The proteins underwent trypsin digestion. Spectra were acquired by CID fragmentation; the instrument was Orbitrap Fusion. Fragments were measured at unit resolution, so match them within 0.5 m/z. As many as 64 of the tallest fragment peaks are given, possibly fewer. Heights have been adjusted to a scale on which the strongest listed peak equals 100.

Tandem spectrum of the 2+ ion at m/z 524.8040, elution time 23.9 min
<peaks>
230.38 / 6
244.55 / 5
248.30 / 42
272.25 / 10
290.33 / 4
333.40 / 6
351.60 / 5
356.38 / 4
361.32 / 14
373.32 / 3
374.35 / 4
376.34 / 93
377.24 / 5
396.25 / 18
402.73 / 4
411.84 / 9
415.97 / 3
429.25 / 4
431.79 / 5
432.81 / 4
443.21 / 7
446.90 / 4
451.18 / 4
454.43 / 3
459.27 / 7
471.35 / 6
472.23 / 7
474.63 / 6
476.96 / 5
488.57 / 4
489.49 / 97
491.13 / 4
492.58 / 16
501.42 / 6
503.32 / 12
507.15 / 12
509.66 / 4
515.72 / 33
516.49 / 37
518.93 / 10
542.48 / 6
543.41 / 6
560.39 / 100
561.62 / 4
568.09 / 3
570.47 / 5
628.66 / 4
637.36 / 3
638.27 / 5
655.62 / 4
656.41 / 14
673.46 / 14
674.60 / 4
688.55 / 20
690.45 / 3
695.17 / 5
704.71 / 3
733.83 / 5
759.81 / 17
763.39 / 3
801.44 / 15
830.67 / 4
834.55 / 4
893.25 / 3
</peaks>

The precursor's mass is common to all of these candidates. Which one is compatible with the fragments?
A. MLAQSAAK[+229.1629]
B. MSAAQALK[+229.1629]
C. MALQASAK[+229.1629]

It's B: MSAAQALK[+229.1629].

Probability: 99%
Assignments: 376.34 y1; 489.49 y2; 688.55 y4; 759.81 y5; 830.67 y6; 290.33 b3; 361.32 b4; 560.39 b6; 673.46 b7; 272.25 b3-H2O; 471.35 b5-H2O; 472.23 b5-NH3; 656.41 b7-NH3; 515.72 precursor-H2O++; 377.24 y1 isotope; 674.60 b7 isotope